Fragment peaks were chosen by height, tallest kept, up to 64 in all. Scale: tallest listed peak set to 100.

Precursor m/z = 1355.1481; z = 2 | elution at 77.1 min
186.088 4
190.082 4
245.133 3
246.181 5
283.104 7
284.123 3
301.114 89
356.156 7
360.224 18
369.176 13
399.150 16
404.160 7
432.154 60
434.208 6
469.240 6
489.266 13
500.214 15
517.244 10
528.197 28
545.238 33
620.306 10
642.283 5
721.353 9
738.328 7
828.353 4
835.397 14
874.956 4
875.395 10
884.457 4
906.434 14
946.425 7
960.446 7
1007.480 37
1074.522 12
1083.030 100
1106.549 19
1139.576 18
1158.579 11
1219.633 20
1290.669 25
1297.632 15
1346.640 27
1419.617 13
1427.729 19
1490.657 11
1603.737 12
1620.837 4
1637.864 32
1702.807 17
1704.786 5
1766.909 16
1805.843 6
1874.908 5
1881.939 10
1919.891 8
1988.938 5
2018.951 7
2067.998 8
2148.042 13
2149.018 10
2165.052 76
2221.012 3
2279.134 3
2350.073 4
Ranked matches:
#1 DGQMLPGEDEPLHALVTANTMENVK (0.99)
Modifications: none | Formula: C114H185N31O41S2 | Mass error: +1.1 ppm | Share of listed intensity explained: 83% | Bonds covered: 20 of 24 | Source protein: Splicing factor 1 (Sf1, Q64213) | Measured neutral mass: 2708.282 Da | Residues the ladder does not order: G2-Q3, G7-E8, P11-L12, V24-K25
Assigned peaks:
ion	m/z
y(2)	246.181
y(3)	360.224
y(4)	489.266
y(5)	620.306
y(6)	721.353
y(7)	835.397
y(8)	906.434
y(9)	1007.480
y(10)	1106.549
y(11)	1219.633
y(12)	1290.669
y(13)	1427.729
y(15)	1637.864
y(16)	1766.909
y(17)	1881.939
y(19)	2067.998
y(20)	2165.052
y(20)(2+)	1083.030
y(21)(2+)	1139.576
y(24)(2+)	1297.632
b(3)	301.114
b(4)	432.154
b(5)	545.238
b(8)	828.353
b(13)	1419.617
b(14)	1490.657
b(15)	1603.737
b(16)	1702.807
b(18)	1874.908
b(19)	1988.938
b(21)	2221.012
b(22)	2350.073
y(15)-NH3	1620.837
y(16)-H2O(2+)	874.956
y(20)-NH3	2148.042
y(20)-NH3(2+)	1074.522
b(3)-H2O	283.104
a(4)	404.160
a(5)	517.244
p-NH3(2+)	1346.640
internal GQ	186.088
internal ML	245.133
internal PGE	284.123
internal PGED	399.150

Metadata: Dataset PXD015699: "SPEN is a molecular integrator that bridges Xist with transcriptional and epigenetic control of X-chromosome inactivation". The specimen is from Mus musculus. Experimental condition: material: nuclear extract; extract: GFP-trap immunoprecipitate. Enzymatic digestion was performed using trypsin. Fragmentation: HCD; instrument: Q Exactive HF-X.